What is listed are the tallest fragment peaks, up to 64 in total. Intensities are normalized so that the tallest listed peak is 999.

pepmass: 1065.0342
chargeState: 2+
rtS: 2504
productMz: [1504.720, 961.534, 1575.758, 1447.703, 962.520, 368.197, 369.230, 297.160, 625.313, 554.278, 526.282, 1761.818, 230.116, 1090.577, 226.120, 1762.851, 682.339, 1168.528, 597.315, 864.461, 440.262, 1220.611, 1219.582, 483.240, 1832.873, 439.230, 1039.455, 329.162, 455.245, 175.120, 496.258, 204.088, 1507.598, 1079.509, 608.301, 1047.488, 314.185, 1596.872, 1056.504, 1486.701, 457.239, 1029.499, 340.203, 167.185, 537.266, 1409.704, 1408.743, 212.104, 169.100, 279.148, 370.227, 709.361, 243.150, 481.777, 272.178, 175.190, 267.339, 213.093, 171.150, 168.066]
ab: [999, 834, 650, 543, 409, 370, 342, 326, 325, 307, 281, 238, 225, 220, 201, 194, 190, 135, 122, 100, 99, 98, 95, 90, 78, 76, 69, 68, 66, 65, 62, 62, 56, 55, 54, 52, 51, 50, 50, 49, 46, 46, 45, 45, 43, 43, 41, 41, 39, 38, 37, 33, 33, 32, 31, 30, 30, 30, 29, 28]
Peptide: APQAWAGPMEEPPQAQAPPR, near certain
Chemical formula: C94H141N27O28S | Intensity explained: 78% | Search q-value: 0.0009 | From protein: Drebrin (DBN1, Q16643) | Protein positions: 393-412 | Species: Homo sapiens | Measured neutral mass: 2128.054 Da | Peptide ends: one end was not made by the enzyme
Fragment annotation:
mz,ion
169.100,b2
175.120,y1
226.120,PQ internal
272.178,y2
279.148,b3-H2O
297.160,b3
329.162,AWA internal
340.203,a4
368.197,b4
369.230,y3
440.262,y4
483.240,PQAW internal
496.258,PQAQA internal
526.282,a5
537.266,y10-NH3 2+
554.278,b5
597.315,a6
625.313,b6
682.339,b7
864.461,y8
961.534,y9
1029.499,y19 2+
1039.455,b10
1056.504,precursor-NH3 2+
1090.577,y10
1168.528,b11
1447.703,y13
1486.701,y14-H2O
1504.720,y14
1575.758,y15
1761.818,y16
1832.873,y17

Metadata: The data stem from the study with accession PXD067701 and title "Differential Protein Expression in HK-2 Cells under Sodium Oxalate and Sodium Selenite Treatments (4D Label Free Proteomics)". Sample origin: Homo sapiens. Conditions of this sample: strain: HK-2; material: cells. Proteolytic enzyme: trypsin. The fragmentation method was HCD, and the measurements were made on Q Exactive.